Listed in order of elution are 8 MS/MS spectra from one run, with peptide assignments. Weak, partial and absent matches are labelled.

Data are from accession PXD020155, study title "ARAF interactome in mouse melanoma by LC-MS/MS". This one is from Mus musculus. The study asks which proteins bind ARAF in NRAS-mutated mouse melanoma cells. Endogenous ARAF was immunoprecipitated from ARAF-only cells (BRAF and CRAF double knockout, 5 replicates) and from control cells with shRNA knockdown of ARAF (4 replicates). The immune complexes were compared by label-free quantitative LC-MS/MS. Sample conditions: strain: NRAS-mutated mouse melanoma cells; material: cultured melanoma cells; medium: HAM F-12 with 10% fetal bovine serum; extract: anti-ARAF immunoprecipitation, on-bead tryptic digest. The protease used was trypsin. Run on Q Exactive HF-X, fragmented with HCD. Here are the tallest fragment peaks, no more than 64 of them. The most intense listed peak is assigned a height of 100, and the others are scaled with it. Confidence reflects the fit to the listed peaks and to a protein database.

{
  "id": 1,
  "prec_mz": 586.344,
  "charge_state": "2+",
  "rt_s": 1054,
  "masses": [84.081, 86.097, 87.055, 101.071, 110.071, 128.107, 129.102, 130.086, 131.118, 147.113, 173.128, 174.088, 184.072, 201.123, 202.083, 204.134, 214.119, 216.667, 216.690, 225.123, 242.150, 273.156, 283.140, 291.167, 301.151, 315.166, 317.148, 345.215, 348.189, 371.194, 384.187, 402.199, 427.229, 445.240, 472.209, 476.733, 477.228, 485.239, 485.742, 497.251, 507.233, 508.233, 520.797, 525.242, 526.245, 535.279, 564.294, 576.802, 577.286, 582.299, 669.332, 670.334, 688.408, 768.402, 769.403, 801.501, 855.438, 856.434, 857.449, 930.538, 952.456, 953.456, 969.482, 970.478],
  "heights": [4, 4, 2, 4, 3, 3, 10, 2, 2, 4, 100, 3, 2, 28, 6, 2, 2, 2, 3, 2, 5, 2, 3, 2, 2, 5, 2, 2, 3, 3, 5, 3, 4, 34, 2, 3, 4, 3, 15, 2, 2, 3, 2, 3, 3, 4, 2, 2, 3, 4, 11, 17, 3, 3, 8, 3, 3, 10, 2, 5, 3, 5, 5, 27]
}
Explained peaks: y1 147.113; y5 688.408; y6 801.501; y7 930.538; b2 242.150; b3 371.194; y1-H2O 129.102; y1-NH3 130.086; y8-H2O 2+ 520.797; b2-NH3 225.123; imm. K-NH3 84.081; imm. L/I 86.097; imm. Q 101.071
Top hit: LQEIQERKK, probability 0.90
Likely interfering peptide: TVNSVSHPGSGK/2 at m/z 585.30, with b2 201.123; y2 204.134; y3 291.167; b3 315.166; y4 348.189; b4 402.199; y5 445.240; y6 582.299; y7 669.332; y8 768.402; y9 855.438; y10 969.482

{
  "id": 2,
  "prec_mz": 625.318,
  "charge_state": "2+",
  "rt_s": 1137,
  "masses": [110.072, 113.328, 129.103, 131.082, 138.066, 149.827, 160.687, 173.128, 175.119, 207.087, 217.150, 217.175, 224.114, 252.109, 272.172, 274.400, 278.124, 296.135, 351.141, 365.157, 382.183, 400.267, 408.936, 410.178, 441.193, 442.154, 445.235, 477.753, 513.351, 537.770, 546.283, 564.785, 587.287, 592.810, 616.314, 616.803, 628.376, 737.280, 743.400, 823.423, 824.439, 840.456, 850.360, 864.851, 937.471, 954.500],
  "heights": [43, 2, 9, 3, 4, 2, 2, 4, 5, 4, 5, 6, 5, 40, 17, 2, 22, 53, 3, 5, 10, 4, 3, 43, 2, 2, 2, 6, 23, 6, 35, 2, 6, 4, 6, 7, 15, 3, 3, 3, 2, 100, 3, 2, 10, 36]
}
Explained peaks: y1 175.119; y2 272.172; y3 400.267; y4 513.351; y5 628.376; y6 743.400; y7 840.456; y8 954.500; y8 2+ 477.753; y9 2+ 546.283; b3 296.135; b4 410.178; b7 737.280; b8 850.360; y7-NH3 823.423; y8-NH3 937.471; y9-NH3 2+ 537.770; b3-H2O 278.124; a2 131.082; a4 382.183; prec-H2O 2+ 616.314; prec-NH3 2+ 616.803; internal-HN-CO 224.114; internal-HN 252.109; internal-NPDD 442.154; imm. H 110.072
Top hit: SAHNPDDIKPR, probability 0.99

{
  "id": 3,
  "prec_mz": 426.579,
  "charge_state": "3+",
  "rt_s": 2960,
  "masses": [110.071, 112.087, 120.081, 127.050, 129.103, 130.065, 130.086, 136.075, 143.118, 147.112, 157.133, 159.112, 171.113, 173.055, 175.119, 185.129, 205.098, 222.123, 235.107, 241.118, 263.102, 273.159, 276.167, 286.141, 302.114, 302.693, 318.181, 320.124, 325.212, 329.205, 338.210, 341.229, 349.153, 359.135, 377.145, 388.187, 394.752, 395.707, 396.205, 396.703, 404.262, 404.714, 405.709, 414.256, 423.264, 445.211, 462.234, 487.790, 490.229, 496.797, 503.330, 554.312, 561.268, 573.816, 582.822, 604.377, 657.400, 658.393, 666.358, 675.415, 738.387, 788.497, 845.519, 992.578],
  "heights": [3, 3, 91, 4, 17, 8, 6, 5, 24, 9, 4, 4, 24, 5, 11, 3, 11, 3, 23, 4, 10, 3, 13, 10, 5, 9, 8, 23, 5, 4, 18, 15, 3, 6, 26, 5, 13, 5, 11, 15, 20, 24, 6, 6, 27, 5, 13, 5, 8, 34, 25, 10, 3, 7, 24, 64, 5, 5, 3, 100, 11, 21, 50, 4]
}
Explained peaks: y1 175.119; y2 276.167; y3 404.262; y4 503.330; y5 604.377; y5 2+ 302.693; y6 675.415; y6 2+ 338.210; y7 788.497; y7 2+ 394.752; y8 845.519; y8 2+ 423.264; y9 2+ 496.797; y10 2+ 554.312; y11 2+ 582.822; b2 171.113; b3 286.141; b5 490.229; y6-H2O 657.400; y6-NH3 658.393; y6-H2O 2+ 329.205; y8-H2O 2+ 414.256; y9-H2O 2+ 487.790; y11-H2O 2+ 573.816; a2 143.118; a5 462.234; internal-LA-CO 157.133; internal-GD 173.055; internal-LA 185.129; internal-FG 205.098; internal-DF-CO 235.107; internal-DF 263.102; internal-FGL 318.181; internal-GDF 320.124; internal-GDFG 377.145; imm. R-NH3 112.087; imm. F 120.081
Top hit: IGDFGLATVKTR, probability 0.99

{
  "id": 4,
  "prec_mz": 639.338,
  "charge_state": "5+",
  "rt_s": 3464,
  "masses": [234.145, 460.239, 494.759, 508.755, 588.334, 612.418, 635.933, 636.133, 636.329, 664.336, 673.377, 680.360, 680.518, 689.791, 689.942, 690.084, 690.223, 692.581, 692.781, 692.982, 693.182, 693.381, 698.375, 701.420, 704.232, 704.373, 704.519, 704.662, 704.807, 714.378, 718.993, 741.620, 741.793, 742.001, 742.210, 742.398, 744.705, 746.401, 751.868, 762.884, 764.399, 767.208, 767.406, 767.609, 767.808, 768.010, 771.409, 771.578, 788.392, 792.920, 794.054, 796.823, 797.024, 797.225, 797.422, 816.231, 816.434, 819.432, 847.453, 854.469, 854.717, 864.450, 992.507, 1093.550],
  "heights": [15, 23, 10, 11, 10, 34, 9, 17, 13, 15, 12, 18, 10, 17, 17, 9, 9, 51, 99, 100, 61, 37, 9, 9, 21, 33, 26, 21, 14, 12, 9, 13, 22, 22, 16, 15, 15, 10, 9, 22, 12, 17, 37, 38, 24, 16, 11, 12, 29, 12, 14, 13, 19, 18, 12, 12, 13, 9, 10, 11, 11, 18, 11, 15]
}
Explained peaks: y2 234.145; y4 460.239; y5 588.334; y6 701.420; y12 2+ 714.378; b13 2+ 762.884; b14 2+ 819.432; b19 3+ 744.705; b9-NH3 1093.550; prec-NH3 5+ 635.933; prec-NH3 5+ 13C 636.133; prec-NH3 5+ 13C2 636.329
Top hit: KDRKPLQEDDVAEIQHAEEFLIKPESK, probability 0.90

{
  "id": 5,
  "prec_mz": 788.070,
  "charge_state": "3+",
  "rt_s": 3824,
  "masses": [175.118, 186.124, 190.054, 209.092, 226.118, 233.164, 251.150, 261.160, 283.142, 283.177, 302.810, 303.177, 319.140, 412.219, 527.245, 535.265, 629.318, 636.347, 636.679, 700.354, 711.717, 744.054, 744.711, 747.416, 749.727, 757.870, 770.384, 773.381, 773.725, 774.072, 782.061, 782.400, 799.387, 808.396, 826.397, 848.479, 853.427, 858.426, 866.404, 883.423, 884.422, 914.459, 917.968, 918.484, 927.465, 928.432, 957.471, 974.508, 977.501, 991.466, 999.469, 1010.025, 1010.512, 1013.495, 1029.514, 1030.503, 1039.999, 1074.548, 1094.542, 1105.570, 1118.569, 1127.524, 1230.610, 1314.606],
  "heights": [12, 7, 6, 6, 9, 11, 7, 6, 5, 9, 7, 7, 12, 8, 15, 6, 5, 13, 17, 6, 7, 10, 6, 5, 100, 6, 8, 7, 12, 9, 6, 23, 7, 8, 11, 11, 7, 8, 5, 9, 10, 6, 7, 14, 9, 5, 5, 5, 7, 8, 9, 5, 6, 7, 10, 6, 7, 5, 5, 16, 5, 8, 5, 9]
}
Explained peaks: y1 175.118; y4 535.265; y6 747.416; y8 977.501; y10 1105.570; y19 3+ 749.727; b10 2+ 629.318; b13 2+ 757.870; b14 2+ 808.396; b19 2+ 1094.542; y17-NH3 2+ 1010.025; b9-NH3 1127.524; b14-H2O 2+ 799.387; prec-H2O 3+ 782.061; prec-NH3 3+ 782.400
Top hit: DNPERRYNVLGAETVLTQMR, probability 0.90

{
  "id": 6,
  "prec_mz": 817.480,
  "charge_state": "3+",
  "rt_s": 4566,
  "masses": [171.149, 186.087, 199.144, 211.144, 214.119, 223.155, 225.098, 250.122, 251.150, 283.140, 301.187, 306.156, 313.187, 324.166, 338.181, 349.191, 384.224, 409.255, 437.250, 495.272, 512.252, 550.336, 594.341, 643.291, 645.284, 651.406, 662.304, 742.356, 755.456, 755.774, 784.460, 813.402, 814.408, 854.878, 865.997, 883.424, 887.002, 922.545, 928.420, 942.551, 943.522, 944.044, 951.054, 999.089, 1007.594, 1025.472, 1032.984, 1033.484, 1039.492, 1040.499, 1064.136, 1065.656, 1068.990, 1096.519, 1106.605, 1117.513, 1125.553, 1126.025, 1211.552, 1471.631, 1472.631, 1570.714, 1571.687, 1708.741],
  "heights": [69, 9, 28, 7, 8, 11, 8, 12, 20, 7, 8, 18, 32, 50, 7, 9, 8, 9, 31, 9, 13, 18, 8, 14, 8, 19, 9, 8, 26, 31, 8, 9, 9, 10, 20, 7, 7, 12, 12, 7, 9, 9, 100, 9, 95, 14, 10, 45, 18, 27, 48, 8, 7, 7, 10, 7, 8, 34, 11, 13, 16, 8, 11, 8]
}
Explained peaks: y11 2+ 651.406; y15 2+ 865.997; y16 2+ 922.545; y17 2+ 951.054; y18 2+ 1007.594; y19 2+ 1064.136; y21 3+ 784.460; b3 324.166; b4 437.250; b5 550.336; y18-NH3 2+ 999.089; b3-H2O 306.156; a4 409.255; internal-SHL 338.181; internal-GINV 384.224
Top hit: VSHLLGINVTDFTRGILTPRIK, probability 0.90

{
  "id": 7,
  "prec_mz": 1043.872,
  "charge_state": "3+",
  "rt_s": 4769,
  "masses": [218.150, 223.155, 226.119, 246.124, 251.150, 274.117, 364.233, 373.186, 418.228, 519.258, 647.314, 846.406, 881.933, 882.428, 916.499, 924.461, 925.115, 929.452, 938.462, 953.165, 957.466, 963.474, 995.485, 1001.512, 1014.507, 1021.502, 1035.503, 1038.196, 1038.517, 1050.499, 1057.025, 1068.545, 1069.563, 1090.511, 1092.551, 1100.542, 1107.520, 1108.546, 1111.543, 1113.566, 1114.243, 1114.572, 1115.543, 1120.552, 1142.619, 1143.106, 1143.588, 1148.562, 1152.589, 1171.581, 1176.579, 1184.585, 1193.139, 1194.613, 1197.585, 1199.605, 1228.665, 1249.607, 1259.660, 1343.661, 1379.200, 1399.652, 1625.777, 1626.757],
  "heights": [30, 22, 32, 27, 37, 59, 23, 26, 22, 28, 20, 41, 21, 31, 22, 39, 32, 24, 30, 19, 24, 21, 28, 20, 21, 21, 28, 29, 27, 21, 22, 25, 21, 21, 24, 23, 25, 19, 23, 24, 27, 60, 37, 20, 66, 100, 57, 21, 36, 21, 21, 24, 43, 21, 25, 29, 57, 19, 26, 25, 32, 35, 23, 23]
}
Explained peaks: y21 2+ 1142.619; y22 2+ 1193.139; y25 2+ 1379.200; b2 274.117; b3 373.186; b7 846.406; b9-H2O 1111.543; a2 246.124; prec-NH3 3+ 1038.196
Top hit: SWVDEKTPWTTRYGSIAGLAELGHDVIK, probability 0.60

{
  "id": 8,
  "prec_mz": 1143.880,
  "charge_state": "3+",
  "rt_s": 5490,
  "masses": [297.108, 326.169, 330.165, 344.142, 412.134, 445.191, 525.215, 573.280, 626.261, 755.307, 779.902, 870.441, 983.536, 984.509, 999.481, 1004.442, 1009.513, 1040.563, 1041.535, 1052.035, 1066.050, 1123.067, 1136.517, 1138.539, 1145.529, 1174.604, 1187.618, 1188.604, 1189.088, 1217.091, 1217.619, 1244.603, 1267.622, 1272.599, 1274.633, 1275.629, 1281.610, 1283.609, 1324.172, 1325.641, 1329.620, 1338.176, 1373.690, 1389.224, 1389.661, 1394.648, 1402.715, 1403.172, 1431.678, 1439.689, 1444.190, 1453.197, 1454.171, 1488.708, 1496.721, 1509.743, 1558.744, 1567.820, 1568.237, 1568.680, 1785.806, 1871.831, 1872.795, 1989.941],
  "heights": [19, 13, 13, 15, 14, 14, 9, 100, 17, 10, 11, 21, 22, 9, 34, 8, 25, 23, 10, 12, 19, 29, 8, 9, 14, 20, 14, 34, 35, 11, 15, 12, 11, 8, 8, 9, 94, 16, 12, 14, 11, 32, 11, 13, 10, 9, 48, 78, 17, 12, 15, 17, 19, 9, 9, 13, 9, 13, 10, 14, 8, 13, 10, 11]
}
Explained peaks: y2 297.108; y3 412.134; y4 525.215; y5 626.261; y6 755.307; y16 1871.831; b5 573.280; b8 870.441; b9 983.536; b10 1040.563; b11 1187.618; b12 1274.633; b15 2+ 779.902; b19 2+ 1009.513; b20 2+ 1066.050; b21 2+ 1123.067; b22 2+ 1188.604; b23 2+ 1217.091; b24 2+ 1281.610; b25 2+ 1338.176; b26 2+ 1402.715; b27 2+ 1453.197; b28 2+ 1509.743; b24-H2O 2+ 1272.599; b27-H2O 2+ 1444.190; b29-NH3 2+ 1558.744; internal-TLD 330.165; internal-LDD 344.142; internal-TLDD 445.191; b12 13C 1275.629
Top hit: MVRADPSLLGFSVNASSERLNMGEIETLDDY, probability 0.99